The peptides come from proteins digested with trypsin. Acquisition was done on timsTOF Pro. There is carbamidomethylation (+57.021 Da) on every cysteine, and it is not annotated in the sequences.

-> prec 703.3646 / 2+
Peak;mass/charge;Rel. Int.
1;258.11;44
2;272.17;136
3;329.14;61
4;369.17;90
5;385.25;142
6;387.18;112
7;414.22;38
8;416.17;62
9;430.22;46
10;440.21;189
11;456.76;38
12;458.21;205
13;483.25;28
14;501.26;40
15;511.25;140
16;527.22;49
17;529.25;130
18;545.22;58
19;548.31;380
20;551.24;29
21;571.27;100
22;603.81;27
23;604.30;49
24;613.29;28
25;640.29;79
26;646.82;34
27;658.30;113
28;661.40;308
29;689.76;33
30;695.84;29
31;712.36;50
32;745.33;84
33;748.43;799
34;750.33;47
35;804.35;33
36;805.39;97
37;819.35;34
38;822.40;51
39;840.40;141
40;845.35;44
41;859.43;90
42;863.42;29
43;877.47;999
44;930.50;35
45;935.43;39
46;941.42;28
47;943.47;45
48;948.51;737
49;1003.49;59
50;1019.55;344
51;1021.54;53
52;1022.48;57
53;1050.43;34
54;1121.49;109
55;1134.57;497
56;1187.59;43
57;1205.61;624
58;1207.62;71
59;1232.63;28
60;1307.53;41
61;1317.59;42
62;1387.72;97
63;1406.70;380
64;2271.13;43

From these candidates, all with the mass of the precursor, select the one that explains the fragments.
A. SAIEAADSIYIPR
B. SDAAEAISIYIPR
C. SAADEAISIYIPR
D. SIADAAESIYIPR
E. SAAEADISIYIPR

Option D. b and y ions that find a matching peak: 7 for A, 8 for B, 8 for C, 13 for D and 8 for E.

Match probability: 0.99
Matched peaks: 258.11 = internal ADA | 272.17 = y2 | 369.17 = b4-H2O | 385.25 = y3 | 387.18 = b4 | 440.21 = b5-H2O | 501.26 = a6 | 511.25 = b6-H2O | 529.25 = b6 | 548.31 = y4 | 640.29 = b7-H2O | 658.30 = b7 | 661.40 = y5 | 745.33 = b8 | 748.43 = y6 | 840.40 = b9-H2O | 877.47 = y7 | 930.50 = y8-H2O | 948.51 = y8 | 1019.55 = y9 | 1134.57 = b11 | 1187.59 = y11-H2O | 1205.61 = y11